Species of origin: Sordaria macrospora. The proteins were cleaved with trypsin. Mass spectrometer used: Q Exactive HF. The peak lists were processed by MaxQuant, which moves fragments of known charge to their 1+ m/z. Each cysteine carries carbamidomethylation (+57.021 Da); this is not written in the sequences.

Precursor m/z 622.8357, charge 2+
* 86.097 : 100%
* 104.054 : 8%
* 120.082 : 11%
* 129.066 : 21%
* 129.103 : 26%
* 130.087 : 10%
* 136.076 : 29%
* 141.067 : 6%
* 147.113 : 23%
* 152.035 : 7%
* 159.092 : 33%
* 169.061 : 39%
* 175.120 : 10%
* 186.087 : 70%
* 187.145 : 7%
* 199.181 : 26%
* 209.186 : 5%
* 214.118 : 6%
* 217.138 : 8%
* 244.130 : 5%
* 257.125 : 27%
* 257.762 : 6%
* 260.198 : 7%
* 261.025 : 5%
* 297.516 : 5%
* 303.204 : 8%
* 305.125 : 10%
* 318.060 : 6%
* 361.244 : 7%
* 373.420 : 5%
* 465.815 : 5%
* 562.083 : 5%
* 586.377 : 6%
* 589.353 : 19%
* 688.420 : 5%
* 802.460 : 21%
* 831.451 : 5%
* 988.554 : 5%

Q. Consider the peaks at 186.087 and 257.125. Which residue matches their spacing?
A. Subtraction gives 71.038, which matches the residue mass of alanine (A) (71.037).

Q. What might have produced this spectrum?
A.
  GQAWNVVETLK, probability 99%

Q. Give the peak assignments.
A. y1 = 147.113 | y2 = 260.198 | y3 = 361.244 | y5 = 589.353 | y6 = 688.420 | y7 = 802.460 | y8 = 988.554 | b2 = 186.087 | b3 = 257.125 | y1-H2O = 129.103 | y1-NH3 = 130.087 | b2-NH3 = 169.061 | int. NV = 214.118 | imm L/I = 86.097 | imm W = 159.092

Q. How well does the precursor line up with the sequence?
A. The m/z calculates to 622.8353, so the error is +0.6 ppm.

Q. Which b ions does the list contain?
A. b2 and b3.

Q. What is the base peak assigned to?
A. It is imm L/I at m/z 86.097: the immonium ion of leucine or isoleucine.

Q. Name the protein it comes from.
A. Phosphatidylinositol 4-kinase (SMACR_01788, A0A8S9A2V2), residues 561 to 571.